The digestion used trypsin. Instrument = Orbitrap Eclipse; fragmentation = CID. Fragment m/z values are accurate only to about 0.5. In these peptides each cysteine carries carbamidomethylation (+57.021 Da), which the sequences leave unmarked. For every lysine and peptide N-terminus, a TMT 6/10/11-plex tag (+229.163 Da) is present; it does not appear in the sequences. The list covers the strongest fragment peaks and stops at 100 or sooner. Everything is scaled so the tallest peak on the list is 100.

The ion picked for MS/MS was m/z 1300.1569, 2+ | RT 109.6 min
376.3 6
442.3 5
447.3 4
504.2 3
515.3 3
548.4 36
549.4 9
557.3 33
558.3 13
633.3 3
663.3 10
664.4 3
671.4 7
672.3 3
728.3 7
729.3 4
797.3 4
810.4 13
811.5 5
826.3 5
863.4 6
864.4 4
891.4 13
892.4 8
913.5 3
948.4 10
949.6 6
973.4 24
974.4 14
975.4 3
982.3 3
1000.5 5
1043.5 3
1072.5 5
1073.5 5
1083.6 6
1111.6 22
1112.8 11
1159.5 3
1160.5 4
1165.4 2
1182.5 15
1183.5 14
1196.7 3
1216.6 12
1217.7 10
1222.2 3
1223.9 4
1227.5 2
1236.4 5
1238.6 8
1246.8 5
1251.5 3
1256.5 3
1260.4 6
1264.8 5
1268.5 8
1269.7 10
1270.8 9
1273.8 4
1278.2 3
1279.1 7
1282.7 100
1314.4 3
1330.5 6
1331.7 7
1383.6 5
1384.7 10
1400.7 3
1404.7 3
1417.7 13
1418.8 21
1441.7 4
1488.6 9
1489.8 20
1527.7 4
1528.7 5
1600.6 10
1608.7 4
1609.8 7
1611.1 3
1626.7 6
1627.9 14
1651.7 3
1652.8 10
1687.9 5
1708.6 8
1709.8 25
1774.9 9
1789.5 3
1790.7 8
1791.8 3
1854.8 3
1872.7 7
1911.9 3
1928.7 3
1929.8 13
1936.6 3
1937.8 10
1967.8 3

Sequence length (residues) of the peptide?
Peptide length = 20 residues.

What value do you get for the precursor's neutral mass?
Computed: 2598.299 Da. Method: (m/z − 1.00728) × 2.

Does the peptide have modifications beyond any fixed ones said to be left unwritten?
No, there is none to report.

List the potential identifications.
IVDNGYGYASNGSVYFDTAK - 99%

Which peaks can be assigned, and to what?
376.3: y1, 442.3: b2, 447.3: y2, 548.4: y3, 549.4: y3+i, 557.3: b3, 558.3: b3+i, 663.3: y4, 664.4: y4+i, 671.4: b4, 672.3: b4+i, 728.3: b5, 729.3: b5+i, 810.4: y5, 811.5: y5+i, 863.4: a6, 891.4: b6, 892.4: b6+i, 948.4: b7, 949.6: b7+i, 973.4: y6, 974.4: y6+i, 1072.5: y7, 1083.6: a8, 1111.6: b8, 1159.5: y8, 1165.4: b9-NH3, 1182.5: b9, 1183.5: b9+i, 1216.6: y9, 1217.7: y9+i, 1269.7: b10, 1270.8: b10+i, 1383.6: b11, 1400.7: y11-NH3, 1417.7: y11, 1488.6: y12, 1527.7: b13, 1608.7: b14-H2O, 1609.8: b14-NH3, 1626.7: b14, 1854.8: y15-NH3, 1911.9: y16-NH3

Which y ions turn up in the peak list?
y1, y2, y3, y4, y5, y6, y7, y8, y9, y11 and y12.

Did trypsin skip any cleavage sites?
No.

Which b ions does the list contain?
b2, b3, b4, b5, b6, b7, b8, b9, b10, b11, b13 and b14.